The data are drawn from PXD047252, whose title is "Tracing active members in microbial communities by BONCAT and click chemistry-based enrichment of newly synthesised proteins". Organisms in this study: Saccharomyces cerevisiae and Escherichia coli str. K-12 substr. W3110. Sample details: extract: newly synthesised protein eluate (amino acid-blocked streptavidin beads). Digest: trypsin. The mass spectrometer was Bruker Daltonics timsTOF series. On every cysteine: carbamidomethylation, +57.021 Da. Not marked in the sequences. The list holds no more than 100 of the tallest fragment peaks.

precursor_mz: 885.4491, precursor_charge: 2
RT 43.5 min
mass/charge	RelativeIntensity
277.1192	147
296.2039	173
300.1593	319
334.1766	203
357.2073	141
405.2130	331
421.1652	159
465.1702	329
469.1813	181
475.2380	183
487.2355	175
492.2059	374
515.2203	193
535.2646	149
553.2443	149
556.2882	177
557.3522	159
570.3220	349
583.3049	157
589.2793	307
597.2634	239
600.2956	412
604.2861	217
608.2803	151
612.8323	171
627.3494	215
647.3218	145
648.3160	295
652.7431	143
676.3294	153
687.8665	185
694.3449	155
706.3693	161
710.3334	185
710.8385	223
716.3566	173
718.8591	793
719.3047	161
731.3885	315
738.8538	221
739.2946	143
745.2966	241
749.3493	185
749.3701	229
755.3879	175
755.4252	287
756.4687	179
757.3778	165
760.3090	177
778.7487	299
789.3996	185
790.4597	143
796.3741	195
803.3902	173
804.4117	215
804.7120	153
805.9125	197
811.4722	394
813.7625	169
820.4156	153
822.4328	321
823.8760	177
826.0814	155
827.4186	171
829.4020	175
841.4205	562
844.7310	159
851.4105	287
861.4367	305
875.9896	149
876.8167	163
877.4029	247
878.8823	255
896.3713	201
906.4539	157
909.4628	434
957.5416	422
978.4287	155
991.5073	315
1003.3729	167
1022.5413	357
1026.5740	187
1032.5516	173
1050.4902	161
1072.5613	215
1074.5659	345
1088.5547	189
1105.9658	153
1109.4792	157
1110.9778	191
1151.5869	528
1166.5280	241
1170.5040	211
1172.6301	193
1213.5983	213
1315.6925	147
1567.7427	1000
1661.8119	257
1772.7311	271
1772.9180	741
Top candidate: GYLADVELSKIGSFEAA
Estimated confidence: moderate, 80%
Ion assignments: b3 at 334.1766, b4 at 405.2130, y7-H2O at 676.3294, y7 at 694.3449, y14++ at 718.8591, y8-H2O at 804.4117, y8 at 822.4328, b8 at 861.4367, y9 at 909.4628, y10 at 1022.5413, y11 at 1151.5869, b11-NH3 at 1172.6301, b13-H2O at 1315.6925